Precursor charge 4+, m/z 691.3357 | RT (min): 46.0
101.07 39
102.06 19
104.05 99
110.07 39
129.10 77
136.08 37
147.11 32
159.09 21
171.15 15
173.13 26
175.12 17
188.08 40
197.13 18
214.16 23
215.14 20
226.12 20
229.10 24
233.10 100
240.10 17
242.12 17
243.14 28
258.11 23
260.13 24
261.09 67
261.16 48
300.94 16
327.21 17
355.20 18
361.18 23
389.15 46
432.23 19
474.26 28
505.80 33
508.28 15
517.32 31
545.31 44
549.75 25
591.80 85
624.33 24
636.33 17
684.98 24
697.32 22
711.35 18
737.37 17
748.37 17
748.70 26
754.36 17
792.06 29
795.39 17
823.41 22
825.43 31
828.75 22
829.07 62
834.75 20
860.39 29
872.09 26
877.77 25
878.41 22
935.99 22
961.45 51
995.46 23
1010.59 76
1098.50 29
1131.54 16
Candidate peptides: {"MEQIESEKQWYVLHTYSGYENK": "99%"}
PTMs: none; Precursor error: +16.0 ppm; Explained intensity: 45%; Bonds covered: 12 of 21; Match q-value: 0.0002; Protein: Transcription termination/antitermination protein NusG (nusG, A0AAW9JSK5); Residues: 1-22; Measured neutral mass: 2761.314 Da
Marked peaks:
imm. Q 101.07
imm. E 102.06
imm. M 104.05
imm. H 110.07
y1-H2O 129.10
imm. Y 136.08
y1 147.11
imm. W 159.09
a2 233.10
b2 261.09
y2 261.16
b3 389.15
y9^2 549.75
y6 697.32
y17^3 711.35
y12^2 737.37
y18^3 754.36
y19^3 792.06
y20^3 834.75
y7 860.39
y21^3 877.77
y8 961.45
y9 1098.50

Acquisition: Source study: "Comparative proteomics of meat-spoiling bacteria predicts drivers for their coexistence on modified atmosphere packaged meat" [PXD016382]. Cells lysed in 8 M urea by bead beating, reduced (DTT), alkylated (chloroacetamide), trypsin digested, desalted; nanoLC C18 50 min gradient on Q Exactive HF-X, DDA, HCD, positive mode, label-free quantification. Proteins were digested with trypsin. The instrument was Q Exactive HF-X, and the fragmentation method was HCD.